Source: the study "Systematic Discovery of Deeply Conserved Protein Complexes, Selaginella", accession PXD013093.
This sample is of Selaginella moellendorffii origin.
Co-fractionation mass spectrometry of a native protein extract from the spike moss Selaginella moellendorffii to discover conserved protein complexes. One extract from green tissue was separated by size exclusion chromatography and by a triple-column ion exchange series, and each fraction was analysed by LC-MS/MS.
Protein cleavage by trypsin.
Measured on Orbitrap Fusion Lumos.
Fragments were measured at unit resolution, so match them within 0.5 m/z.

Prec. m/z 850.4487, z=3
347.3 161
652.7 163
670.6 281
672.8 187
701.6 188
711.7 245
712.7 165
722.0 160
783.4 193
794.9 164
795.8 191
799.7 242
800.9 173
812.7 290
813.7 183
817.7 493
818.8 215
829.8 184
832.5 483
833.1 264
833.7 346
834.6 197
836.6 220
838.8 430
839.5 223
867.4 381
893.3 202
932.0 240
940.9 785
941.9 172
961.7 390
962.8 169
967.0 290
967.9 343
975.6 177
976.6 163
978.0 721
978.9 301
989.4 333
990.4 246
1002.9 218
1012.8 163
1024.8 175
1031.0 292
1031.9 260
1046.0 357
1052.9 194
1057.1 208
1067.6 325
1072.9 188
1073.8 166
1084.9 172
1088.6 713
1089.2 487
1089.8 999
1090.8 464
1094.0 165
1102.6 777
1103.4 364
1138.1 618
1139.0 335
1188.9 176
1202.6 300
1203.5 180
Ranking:
1) EKDVVVFPAFGATVQEMQLLAEK: confident, 99%
Modified residues: none | Chemical formula: C116H185N27O35S | Monoisotopic mass: 2548.3247 Da | Precursor mass error: -0.2 ppm | Share of listed intensity explained: 36% | Order taken from the database: E1-D3, P8-T13, A21-K23
Peak annotations:
347.3 161 y3
652.7 163 b6-H2O
670.6 281 b6
672.8 187 ?
701.6 188 y6
711.7 245 ?
712.7 165 ?
722.0 160 ?
783.4 193 ?
794.9 164 ?
795.8 191 ?
799.7 242 b7-H2O
800.9 173 ?
812.7 290 ?
813.7 183 ?
817.7 493 b7
818.8 215 ?
829.8 184 ?
832.5 483 y7
833.1 264 ?
833.7 346 ?
834.6 197 ?
836.6 220 ?
838.8 430 ?
839.5 223 ?
867.4 381 y16++
893.3 202 ?
932.0 240 ?
940.9 785 y17++
941.9 172 ?
961.7 390 y8
962.8 169 y8 13C
967.0 290 ?
967.9 343 ?
975.6 177 ?
976.6 163 ?
978.0 721 ?
978.9 301 ?
989.4 333 b18++
990.4 246 ?
1002.9 218 ?
1012.8 163 ?
1024.8 175 ?
1031.0 292 ?
1031.9 260 ?
1046.0 357 ?
1052.9 194 ?
1057.1 208 ?
1067.6 325 ?
1072.9 188 ?
1073.8 166 ?
1084.9 172 ?
1088.6 713 ?
1089.2 487 y20++
1089.8 999 y9
1090.8 464 y9 13C
1094.0 165 ?
1102.6 777 b20++
1103.4 364 ?
1138.1 618 ?
1139.0 335 ?
1188.9 176 y10
1202.6 300 ?
1203.5 180 ?